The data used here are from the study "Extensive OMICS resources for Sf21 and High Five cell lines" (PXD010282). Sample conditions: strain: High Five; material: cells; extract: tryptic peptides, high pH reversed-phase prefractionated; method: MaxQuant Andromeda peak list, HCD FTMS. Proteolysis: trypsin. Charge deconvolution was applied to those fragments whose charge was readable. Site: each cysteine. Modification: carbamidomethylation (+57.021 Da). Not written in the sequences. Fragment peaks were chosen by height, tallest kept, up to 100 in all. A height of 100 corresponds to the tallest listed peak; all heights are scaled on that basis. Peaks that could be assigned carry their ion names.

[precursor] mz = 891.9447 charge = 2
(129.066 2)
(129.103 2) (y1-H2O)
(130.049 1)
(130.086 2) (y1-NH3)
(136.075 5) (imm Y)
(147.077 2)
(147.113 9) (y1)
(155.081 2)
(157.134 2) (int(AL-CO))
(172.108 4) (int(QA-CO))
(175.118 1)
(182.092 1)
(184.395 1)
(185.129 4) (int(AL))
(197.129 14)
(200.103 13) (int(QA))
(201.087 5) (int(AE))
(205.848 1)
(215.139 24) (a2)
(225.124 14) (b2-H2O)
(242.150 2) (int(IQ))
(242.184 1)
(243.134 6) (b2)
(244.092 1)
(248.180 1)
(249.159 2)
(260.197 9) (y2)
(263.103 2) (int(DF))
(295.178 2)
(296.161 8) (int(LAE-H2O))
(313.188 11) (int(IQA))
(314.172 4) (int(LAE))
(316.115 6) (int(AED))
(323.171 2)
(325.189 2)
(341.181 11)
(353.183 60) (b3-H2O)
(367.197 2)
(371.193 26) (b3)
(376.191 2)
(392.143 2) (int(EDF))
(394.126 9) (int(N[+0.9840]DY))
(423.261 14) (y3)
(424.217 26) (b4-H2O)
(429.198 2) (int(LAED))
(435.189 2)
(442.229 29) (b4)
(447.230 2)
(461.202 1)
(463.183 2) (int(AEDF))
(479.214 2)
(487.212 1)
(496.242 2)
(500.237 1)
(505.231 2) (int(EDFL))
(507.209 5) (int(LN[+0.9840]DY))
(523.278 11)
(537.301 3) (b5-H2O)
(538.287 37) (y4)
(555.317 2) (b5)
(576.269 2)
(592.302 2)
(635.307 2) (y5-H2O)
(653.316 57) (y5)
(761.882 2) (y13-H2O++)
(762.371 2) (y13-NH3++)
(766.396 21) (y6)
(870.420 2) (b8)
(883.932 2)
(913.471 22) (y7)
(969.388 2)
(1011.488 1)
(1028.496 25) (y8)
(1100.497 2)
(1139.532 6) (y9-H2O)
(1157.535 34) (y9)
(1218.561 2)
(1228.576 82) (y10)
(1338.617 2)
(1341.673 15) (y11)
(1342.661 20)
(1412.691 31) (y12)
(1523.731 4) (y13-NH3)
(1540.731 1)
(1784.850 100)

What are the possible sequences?
EIQALAEDFLN[+0.9840]DYIK, 0.99